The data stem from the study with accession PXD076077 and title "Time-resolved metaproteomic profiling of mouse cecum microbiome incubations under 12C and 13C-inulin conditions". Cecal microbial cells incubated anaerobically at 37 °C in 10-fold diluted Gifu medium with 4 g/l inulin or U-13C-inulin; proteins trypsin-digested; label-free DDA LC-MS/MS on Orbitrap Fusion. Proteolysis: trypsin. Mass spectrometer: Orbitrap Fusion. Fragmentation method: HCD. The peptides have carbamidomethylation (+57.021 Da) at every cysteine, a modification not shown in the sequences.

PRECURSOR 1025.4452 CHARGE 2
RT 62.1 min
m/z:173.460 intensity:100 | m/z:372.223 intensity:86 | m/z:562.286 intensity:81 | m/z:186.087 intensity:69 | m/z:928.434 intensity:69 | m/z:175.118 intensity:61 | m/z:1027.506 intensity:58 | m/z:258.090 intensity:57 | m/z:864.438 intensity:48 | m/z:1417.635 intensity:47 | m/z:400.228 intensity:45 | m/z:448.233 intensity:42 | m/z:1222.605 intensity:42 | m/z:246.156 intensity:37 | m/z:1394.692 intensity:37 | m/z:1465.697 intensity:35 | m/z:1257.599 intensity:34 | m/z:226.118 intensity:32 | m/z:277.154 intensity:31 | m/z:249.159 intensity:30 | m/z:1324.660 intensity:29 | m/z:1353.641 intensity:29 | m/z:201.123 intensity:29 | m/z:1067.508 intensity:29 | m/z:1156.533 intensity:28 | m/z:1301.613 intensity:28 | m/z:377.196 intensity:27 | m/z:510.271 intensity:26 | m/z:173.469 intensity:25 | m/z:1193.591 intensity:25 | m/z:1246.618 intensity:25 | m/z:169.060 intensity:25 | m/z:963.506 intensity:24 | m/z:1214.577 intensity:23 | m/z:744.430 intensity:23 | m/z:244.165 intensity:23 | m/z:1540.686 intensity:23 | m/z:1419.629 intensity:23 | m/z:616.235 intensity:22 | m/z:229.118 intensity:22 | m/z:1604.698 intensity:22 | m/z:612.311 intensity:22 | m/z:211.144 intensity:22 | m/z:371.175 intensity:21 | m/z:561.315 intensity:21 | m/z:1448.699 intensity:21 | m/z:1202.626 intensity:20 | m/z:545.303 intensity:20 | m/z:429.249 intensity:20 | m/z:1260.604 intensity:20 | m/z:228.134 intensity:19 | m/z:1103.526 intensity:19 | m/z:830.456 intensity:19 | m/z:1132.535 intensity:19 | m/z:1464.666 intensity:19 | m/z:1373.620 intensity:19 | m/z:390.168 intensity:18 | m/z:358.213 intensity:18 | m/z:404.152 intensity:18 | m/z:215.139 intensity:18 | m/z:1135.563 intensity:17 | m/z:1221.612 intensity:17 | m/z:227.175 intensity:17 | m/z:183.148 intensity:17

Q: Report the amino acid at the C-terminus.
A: Arginine, written R.

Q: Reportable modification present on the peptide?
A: Yes. Reportable: oxidation on M12.

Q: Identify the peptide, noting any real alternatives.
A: ANFNGECTEVGM[Oxidation]YLAMAR (confident)

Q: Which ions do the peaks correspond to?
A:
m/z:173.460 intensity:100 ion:unknown | m/z:372.223 intensity:86 ion:unknown | m/z:562.286 intensity:81 ion:unknown | m/z:186.087 intensity:69 ion:b2 | m/z:928.434 intensity:69 ion:y8 | m/z:175.118 intensity:61 ion:y1 | m/z:1027.506 intensity:58 ion:y9 | m/z:258.090 intensity:57 ion:unknown | m/z:864.438 intensity:48 ion:y8-CH4SO | m/z:1417.635 intensity:47 ion:y12 | m/z:400.228 intensity:45 ion:unknown | m/z:448.233 intensity:42 ion:y4 | m/z:1222.605 intensity:42 ion:unknown | m/z:246.156 intensity:37 ion:y2 | m/z:1394.692 intensity:37 ion:unknown | m/z:1465.697 intensity:35 ion:unknown | m/z:1257.599 intensity:34 ion:y11 | m/z:226.118 intensity:32 ion:unknown | m/z:277.154 intensity:31 ion:unknown | m/z:249.159 intensity:30 ion:unknown | m/z:1324.660 intensity:29 ion:unknown | m/z:1353.641 intensity:29 ion:unknown | m/z:201.123 intensity:29 ion:unknown | m/z:1067.508 intensity:29 ion:unknown | m/z:1156.533 intensity:28 ion:unknown | m/z:1301.613 intensity:28 ion:unknown | m/z:377.196 intensity:27 ion:y3 | m/z:510.271 intensity:26 ion:unknown | m/z:173.469 intensity:25 ion:unknown | m/z:1193.591 intensity:25 ion:y11-CH4SO | m/z:1246.618 intensity:25 ion:unknown | m/z:169.060 intensity:25 ion:b2-NH3 | m/z:963.506 intensity:24 ion:y9-CH4SO | m/z:1214.577 intensity:23 ion:unknown | m/z:744.430 intensity:23 ion:unknown | m/z:244.165 intensity:23 ion:unknown | m/z:1540.686 intensity:23 ion:unknown | m/z:1419.629 intensity:23 ion:unknown | m/z:616.235 intensity:22 ion:b6-NH3 | m/z:229.118 intensity:22 ion:unknown | m/z:1604.698 intensity:22 ion:unknown | m/z:612.311 intensity:22 ion:unknown | m/z:211.144 intensity:22 ion:unknown | m/z:371.175 intensity:21 ion:unknown | m/z:561.315 intensity:21 ion:y5 | m/z:1448.699 intensity:21 ion:unknown | m/z:1202.626 intensity:20 ion:unknown | m/z:545.303 intensity:20 ion:unknown | m/z:429.249 intensity:20 ion:unknown | m/z:1260.604 intensity:20 ion:unknown | m/z:228.134 intensity:19 ion:unknown | m/z:1103.526 intensity:19 ion:unknown | m/z:830.456 intensity:19 ion:unknown | m/z:1132.535 intensity:19 ion:unknown | m/z:1464.666 intensity:19 ion:unknown | m/z:1373.620 intensity:19 ion:unknown | m/z:390.168 intensity:18 ion:unknown | m/z:358.213 intensity:18 ion:unknown | m/z:404.152 intensity:18 ion:unknown | m/z:215.139 intensity:18 ion:unknown | m/z:1135.563 intensity:17 ion:unknown | m/z:1221.612 intensity:17 ion:unknown | m/z:227.175 intensity:17 ion:unknown | m/z:183.148 intensity:17 ion:unknown

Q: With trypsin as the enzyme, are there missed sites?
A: Missed cleavages: none.

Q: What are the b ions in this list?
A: b2.

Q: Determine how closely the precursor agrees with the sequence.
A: The error is +0.2 ppm relative to the theoretical m/z of 1025.4450.